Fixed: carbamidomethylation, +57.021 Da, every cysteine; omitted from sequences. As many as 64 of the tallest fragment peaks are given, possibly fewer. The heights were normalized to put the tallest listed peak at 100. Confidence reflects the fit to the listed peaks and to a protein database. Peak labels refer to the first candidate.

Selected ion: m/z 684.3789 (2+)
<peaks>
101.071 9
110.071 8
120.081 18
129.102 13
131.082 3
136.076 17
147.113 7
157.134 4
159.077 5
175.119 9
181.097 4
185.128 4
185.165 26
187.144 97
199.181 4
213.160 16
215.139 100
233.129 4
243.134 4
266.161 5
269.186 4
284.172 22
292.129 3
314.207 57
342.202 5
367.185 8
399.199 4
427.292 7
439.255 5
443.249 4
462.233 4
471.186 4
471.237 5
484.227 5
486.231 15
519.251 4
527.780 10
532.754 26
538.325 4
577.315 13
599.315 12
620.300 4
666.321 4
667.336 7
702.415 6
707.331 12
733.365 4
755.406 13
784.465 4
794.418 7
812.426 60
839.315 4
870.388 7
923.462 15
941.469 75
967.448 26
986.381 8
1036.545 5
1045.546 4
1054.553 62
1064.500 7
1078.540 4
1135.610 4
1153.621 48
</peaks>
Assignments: 110.071: imm H; 129.102: y1-H2O; 147.113: y1; 185.165: int. IV-CO; 187.144: a2; 213.160: int. IV; 215.139: b2; 243.134: int. IE; 266.161: y2-H2O; 284.172: y2; 314.207: b3; 342.202: int. VIE; 399.199: y3; 427.292: b4; 462.233: y9-H2O(2+); 471.237: y9(2+); 486.231: y4; 527.780: y10(2+); 538.325: b5-H2O; 577.315: y11(2+); 599.315: y5; 755.406: y7; 794.418: y8-H2O; 812.426: y8; 923.462: y9-H2O; 941.469: y9; 1036.545: y10-H2O; 1054.553: y10; 1135.610: y11-H2O; 1153.621: y11
Rank 1: TIVIEGGVISDHK
Confidence in the match: firm, 99%
PTMs: none
Formula: C60H102N16O20
Calculated mass: 1366.7456 Da
Explained intensity: 75%
Bonds covered: 10 of 12
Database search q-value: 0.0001
Organism: Streptomyces albidoflavus
Observed mass: 1366.743 Da
Residues whose order the peaks leave open: T1-I2, G7-V8

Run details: The digest was prepared with trypsin. Fragmentation was carried out by HCD, with Orbitrap Exploris 480 as the instrument.